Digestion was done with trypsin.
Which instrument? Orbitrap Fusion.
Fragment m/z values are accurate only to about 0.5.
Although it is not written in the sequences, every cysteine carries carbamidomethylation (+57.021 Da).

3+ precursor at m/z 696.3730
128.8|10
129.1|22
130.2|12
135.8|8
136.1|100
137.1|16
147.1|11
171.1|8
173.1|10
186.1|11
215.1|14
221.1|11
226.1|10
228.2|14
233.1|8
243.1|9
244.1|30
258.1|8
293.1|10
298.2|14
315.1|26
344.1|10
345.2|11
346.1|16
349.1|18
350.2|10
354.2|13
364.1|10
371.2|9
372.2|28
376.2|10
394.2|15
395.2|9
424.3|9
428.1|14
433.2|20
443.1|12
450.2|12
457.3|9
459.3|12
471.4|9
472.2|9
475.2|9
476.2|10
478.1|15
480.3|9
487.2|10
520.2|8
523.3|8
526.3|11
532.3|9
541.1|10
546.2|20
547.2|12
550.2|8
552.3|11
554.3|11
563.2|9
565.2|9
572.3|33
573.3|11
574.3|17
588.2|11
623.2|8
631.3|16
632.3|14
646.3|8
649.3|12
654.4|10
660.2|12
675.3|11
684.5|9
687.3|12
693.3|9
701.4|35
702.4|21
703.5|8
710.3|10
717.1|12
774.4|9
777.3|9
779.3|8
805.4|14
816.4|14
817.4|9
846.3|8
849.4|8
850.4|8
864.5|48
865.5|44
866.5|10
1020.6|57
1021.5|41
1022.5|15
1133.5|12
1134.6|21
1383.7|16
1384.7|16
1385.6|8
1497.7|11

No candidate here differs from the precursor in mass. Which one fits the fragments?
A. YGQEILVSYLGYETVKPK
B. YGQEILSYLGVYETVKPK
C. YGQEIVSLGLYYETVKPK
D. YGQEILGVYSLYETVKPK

(B)
Matched b and y ions: 13 for A, 16 for B, 13 for C and 13 for D.

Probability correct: 99%
Fragment assignments: [(136.1, "Y immonium"), (147.1, "y1"), (221.1, "b2"), (226.1, "y2-H2O"), (244.1, "y2"), (349.1, "b3"), (354.2, "y3-H2O"), (372.2, "y3"), (450.2, "a4"), (471.4, "y4"), (478.1, "b4"), (563.2, "a5 or b10²⁺"), (572.3, "y5"), (573.3, "y5 isotope"), (649.3, "y11²⁺"), (687.3, "b6-NH3"), (701.4, "y6"), (774.4, "b7-NH3"), (805.4, "y14²⁺"), (849.4, "b15-H2O²⁺"), (864.5, "y7"), (1020.6, "y9"), (1021.5, "y9 isotope"), (1133.5, "y10"), (1383.7, "y12"), (1384.7, "y12 isotope"), (1497.7, "b13-H2O")]